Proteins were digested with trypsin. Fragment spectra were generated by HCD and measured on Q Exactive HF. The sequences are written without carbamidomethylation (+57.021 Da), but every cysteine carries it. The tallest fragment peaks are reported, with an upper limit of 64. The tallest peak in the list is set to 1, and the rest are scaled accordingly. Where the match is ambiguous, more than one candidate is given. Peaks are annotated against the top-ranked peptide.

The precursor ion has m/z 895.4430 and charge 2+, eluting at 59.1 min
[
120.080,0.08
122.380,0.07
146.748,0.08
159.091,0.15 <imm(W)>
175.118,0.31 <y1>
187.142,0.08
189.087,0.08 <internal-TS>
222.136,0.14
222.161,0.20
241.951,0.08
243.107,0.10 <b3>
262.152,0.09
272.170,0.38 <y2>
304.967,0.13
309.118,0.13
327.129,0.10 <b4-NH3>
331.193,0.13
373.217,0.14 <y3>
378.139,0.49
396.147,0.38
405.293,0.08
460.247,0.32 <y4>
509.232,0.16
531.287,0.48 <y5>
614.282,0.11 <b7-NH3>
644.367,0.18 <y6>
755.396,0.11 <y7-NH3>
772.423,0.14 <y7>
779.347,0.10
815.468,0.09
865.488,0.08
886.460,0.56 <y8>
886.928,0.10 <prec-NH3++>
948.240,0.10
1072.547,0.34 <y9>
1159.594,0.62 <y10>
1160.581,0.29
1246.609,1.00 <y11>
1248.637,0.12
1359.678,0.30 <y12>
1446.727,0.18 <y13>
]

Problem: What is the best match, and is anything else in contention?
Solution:
1. QGGTSLSSWNQLASTPR, 99%

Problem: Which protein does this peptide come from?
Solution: Centrosomal protein of 68 kDa (Cep68, Q8C0D9), residues 369 to 385.

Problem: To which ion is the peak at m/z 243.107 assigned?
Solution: It is b3 at m/z 243.107: the first 3 residues (QGG), charge 1+.

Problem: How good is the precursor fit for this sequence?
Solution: The m/z calculates to 895.4450, so the error is -2.2 ppm.

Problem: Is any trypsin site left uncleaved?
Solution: Zero missed sites.